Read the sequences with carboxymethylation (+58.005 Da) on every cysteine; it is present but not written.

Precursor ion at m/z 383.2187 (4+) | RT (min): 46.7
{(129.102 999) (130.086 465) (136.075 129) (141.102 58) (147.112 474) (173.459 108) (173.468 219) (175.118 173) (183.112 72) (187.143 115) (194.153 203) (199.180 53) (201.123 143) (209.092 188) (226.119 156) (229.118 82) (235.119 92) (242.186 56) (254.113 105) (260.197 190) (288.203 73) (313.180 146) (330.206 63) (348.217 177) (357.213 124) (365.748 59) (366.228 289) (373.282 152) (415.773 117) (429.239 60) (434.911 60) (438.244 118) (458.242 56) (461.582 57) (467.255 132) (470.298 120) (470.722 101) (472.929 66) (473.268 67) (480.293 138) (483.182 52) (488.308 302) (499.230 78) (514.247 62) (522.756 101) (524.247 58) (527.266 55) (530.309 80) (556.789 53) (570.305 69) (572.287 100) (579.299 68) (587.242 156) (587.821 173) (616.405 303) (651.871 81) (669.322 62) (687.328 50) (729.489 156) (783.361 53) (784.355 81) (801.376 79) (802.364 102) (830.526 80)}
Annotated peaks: y1-18 = 129.102, y1-17 = 130.086, y1 = 147.112, y3^2 = 187.143, y2-18 = 242.186, y2 = 260.197, internal LKD = 357.213, y3 = 373.282, y7^2 = 415.773, y11^3 = 434.911, y4-18 = 470.298, y12^3 = 472.929, y12^3 M+1 = 473.268, y4 = 488.308, y9^2 = 530.309, b10^2 = 579.299, y10^2 = 587.821, y5 = 616.405, y11^2 = 651.871, y6 = 729.489, b7-18 = 783.361, b7-17 = 784.355, b7 = 801.376, y7 = 830.526
Top hit: LNKDNDTLKDLLK
Estimated confidence: 99%
Modified residues: none
Calculated monoisotopic mass: 1528.8461 Da
Error: -0.2 ppm
Precursor neutral mass: 1528.846 Da

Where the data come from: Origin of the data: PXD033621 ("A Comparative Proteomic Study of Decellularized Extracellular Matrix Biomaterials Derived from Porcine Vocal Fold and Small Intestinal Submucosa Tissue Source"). The material is from Sus scrofa. The study compares the proteomes of decellularized extracellular matrix (dECM) biomaterials from two porcine tissue sources. Native vocal fold tissue, vocal fold dECM, and a commercial small intestinal submucosa dECM were each analysed in six runs. Experimental condition: material: vocal fold; treatment: decellularized. Peptides were generated by digestion with trypsin. The experiment used Orbitrap Fusion as its mass spectrometer.